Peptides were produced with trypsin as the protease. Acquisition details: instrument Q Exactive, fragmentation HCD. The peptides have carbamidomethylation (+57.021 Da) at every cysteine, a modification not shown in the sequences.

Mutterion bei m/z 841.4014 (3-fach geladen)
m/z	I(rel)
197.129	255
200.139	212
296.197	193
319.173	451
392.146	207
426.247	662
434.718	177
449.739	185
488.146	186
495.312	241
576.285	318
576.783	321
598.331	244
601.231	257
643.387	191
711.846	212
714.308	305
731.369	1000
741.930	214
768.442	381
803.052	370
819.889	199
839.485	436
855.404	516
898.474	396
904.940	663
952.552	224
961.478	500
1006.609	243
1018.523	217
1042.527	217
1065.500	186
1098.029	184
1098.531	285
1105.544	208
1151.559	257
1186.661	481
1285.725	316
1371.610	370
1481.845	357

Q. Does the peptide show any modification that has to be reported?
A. No modification to report.

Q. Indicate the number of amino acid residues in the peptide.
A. 22 residues long.

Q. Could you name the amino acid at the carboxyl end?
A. Arginine (R).

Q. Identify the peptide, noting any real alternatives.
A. {"DPDCLLVATDRDPWHPLSDGSR": "99%"}

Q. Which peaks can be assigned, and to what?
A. y3 at 319.173; y8(2+) at 434.718; b4 at 488.146; y10(2+) at 576.285; y10(2+) isotope at 576.783; b5 at 601.231; y12(2+) at 711.846; b6 at 714.308; y7 at 731.369; y21(3+) at 803.052; y14(2+) at 819.889; y15(2+) at 855.404; y16(2+) at 904.940; y17(2+) at 961.478; y19(2+) at 1098.029; y19(2+) isotope at 1098.531; y10 at 1151.559; b12 at 1371.610
Looks chimeric with: AKPVVSFIAGITAPPGR (2+), giving b2 at 200.139; y4 at 426.247; y6 at 598.331; y8 at 768.442; y12 at 1186.661; y13 at 1285.725; y15 at 1481.845